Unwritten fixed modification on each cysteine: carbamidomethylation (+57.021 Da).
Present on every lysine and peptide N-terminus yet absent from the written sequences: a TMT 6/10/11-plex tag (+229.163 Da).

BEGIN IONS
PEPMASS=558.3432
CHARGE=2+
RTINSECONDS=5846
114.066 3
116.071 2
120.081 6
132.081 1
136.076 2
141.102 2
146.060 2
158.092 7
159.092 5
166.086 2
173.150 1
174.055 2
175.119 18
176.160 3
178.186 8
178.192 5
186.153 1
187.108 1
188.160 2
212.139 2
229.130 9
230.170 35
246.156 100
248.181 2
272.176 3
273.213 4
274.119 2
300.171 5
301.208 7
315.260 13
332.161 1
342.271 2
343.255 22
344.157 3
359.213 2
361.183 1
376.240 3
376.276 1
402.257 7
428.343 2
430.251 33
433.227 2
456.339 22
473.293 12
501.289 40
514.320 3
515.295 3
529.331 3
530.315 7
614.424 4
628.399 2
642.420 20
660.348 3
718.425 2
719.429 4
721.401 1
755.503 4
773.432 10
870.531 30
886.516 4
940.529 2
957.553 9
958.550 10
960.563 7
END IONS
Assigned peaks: 158.092: y(1)-NH3, 159.092: immonium W, 175.119: y(1), 229.130: y(2)-NH3, 230.170: tag ion, 246.156: y(2), 272.176: int. LW-CO, 300.171: int. LW, 315.260: a(1), 343.255: b(1), 344.157: y(3)-NH3, 361.183: y(3), 428.343: a(2), 456.339: b(2), 614.424: a(3), 642.420: b(3), 660.348: y(5), 755.503: b(4), 773.432: y(6), 870.531: b(5)
Proposed peptides: {"ILWIDAR": "99%"}
Elemental formula: C50[13C]4H87N12[15N]O12; Monoisotopic mass: 1114.6702 Da; Error: +1.5 ppm; Backbone bonds with an ion: 6 of 6; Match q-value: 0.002; From protein: Prolow-density lipoprotein receptor-related protein 1 (LRP1, Q07954); Protein's organism: Homo sapiens; Order not shown by the fragments: none

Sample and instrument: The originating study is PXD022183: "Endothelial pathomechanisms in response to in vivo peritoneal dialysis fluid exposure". Sample from Homo sapiens. The protein sample was treated with trypsin for digestion. The instrument was Q Exactive, and the fragmentation method was HCD.